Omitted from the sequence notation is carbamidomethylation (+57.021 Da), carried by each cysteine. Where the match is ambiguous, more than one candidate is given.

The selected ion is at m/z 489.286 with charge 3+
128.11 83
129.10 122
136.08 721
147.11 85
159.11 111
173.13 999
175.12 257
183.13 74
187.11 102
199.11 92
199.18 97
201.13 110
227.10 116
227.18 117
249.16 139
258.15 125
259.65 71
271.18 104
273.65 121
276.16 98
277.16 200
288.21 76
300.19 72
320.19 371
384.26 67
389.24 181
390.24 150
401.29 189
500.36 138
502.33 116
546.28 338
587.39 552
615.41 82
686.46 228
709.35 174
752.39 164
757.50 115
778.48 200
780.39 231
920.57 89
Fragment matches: 175.12: y1, 288.21: y2, 389.24: y3, 502.33: y4, 615.41: y5, 686.46: y6, 780.39: b6, 271.18: y2-NH3, 752.39: a6, 258.15: int(VSA), 300.19: int(LVS), 136.08: Imm-Y
Peptide: [Acetyl]-YKM[Oxidation]LVSAILTIR 0.99
Modified residues: acetylation on the N-terminus and oxidation on M3
Chemical formula: C67H116N16O18S
Monoisotopic mass: 1464.8374 Da
Neutral mass: 1464.836 Da

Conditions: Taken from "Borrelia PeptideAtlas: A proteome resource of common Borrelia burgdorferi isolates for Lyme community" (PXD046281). Organism of origin: Borreliella burgdorferi. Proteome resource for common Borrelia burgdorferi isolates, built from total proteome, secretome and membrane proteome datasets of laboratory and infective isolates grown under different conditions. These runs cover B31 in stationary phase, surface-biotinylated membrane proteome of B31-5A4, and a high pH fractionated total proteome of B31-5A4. Sample conditions: strain: B31; time: stationary phase; method: Q Exactive.